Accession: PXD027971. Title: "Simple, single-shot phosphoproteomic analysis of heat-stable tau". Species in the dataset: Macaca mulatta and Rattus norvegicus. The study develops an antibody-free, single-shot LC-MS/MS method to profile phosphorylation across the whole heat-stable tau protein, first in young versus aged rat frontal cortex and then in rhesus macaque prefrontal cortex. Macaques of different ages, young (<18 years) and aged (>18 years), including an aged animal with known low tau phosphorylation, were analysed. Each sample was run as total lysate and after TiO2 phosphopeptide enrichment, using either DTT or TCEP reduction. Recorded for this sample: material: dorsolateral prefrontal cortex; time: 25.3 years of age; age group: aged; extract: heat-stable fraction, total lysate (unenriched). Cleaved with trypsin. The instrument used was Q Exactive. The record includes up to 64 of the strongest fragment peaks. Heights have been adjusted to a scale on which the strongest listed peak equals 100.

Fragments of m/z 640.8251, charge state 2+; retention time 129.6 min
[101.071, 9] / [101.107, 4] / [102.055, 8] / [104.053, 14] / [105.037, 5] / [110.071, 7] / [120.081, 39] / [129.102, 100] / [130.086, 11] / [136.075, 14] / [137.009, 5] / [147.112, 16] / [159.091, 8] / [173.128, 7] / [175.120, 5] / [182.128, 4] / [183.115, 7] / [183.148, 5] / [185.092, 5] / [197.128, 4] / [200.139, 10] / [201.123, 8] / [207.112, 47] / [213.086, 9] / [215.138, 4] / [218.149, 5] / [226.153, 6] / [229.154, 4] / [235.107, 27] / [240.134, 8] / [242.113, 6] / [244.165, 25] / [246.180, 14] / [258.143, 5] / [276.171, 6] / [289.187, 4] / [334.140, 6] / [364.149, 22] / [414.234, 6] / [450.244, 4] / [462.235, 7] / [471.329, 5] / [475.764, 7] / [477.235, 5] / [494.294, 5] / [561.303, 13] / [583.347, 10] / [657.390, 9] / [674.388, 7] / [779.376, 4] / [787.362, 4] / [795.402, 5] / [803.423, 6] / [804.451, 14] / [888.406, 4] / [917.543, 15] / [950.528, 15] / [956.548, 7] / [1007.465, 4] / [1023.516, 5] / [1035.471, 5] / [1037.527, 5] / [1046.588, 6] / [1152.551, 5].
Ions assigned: 101.107: a1; 102.055: E immonium; 120.081: F immonium; 159.091: W immonium; 229.154: y2-NH3; 240.134: b2-H2O; 246.180: y2; 258.143: b2; 494.294: y4; 787.362: b6; 795.402: y6; 888.406: b7; 1023.516: y8; 1035.471: b8; 1152.551: y9
Hits:
1. KEEVWDTFKV, strong, 90%
Mods: none; Calculated monoisotopic mass: 1279.6449 Da; Precursor error: -7.2 ppm; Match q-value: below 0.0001; Order not shown by the fragments: E3-V4, W5-D6, K9-V10